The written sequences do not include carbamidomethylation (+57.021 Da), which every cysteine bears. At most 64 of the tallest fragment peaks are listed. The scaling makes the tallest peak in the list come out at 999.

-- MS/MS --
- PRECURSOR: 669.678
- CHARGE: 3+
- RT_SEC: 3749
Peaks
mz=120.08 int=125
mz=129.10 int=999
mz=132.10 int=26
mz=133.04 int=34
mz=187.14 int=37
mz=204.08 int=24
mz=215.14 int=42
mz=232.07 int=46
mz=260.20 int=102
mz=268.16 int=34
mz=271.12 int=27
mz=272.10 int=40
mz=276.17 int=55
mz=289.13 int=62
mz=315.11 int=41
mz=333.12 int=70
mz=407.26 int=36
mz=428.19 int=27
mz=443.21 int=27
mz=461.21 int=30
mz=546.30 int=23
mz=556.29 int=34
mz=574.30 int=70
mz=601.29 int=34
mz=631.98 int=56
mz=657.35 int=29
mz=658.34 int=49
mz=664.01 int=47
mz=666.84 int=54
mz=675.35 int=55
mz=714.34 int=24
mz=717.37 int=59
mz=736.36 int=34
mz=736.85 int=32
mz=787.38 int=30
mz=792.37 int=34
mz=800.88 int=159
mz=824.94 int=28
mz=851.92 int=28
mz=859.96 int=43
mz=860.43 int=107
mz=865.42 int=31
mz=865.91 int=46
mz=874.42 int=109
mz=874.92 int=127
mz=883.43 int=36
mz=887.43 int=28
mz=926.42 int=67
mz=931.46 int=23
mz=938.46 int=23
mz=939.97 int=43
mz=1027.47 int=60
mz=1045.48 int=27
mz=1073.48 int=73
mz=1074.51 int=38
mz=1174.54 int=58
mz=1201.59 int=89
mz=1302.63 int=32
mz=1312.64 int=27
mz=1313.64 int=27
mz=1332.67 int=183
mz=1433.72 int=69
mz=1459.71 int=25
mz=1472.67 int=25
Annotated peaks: 132.10 y1, 260.20 y2, 407.26 y3, 1332.67 y11, 666.84 y11 2+, 1433.72 y12, 717.37 y12 2+, 859.96 y15 2+, 939.97 y16 2+, 289.13 b2, 461.21 b4, 574.30 b5, 675.35 b6, 887.43 b8, 736.36 b13 2+, 800.88 b14 2+, 874.42 b15 2+, 938.46 b16 2+, 271.12 b2-H2O, 272.10 b2-NH3, 443.21 b4-H2O, 556.29 b5-H2O, 792.37 b14-NH3 2+, 865.91 b15-NH3 2+, 546.30 a5, 664.01 p-NH3 3+, 187.14 int TI-CO, 204.08 int CA-CO, 215.14 int TI, 232.07 int CA, 276.17 int FK, 315.11 int CAT-H2O, 333.12 int CAT, 120.08 imm. F, 133.04 imm. C(cam), 874.92 b15 2+ 13C
First choice: KCATITPDEARVEEFKL
Estimated confidence: very high
Elemental formula: C87H143N23O29S
Monoisotopic mass: 2006.0143 Da
Matched intensity: 49%
Bonds covered: 10 of 16
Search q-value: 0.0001
Precursor neutral mass: 2006.012 Da

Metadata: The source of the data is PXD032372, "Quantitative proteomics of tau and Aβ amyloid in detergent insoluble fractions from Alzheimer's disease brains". The sample was sourced from Homo sapiens. The proteins were cleaved with Lys-N. For these measurements the instrument was Orbitrap Eclipse and fragmentation was done by HCD.